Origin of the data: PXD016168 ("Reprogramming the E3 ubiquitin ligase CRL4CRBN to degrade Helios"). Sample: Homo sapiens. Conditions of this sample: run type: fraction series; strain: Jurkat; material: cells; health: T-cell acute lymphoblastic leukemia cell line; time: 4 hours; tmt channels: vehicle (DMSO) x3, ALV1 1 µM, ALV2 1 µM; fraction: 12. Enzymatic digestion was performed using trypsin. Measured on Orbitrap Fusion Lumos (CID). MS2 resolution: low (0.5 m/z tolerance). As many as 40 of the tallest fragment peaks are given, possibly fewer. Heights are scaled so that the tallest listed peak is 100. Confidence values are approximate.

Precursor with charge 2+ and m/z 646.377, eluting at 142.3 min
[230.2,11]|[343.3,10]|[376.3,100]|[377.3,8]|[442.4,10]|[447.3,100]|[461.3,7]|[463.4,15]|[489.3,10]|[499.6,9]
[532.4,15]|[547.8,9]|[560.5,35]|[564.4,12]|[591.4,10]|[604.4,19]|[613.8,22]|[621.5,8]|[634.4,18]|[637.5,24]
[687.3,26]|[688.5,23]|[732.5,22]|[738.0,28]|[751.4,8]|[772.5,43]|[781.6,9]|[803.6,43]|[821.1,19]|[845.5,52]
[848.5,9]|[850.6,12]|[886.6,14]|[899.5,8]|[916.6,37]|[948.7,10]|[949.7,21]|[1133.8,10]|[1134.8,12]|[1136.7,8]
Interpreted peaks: {"376.3": "y1 or b3", "447.3": "y2", "461.3": "a4", "489.3": "b4", "532.4": "y7^2+", "560.5": "y3", "604.4": "b5", "637.5": "prec-H2O^2+", "732.5": "b6", "803.6": "y5", "845.5": "b7", "899.5": "b8-NH3", "916.6": "y6 or b8"}
Peptide: LDFLDQLAK(+229.16) (prob. 0.99)
Theoretical neutral mass: 1290.7386 Da; Intensity explained: 54%; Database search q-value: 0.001; Protein: Lysine-specific demethylase 5A (KDM5A, P29375); Measured neutral mass: 1290.739 Da; Stretches of unproven order: L1-D2, F3-L4, A8-K9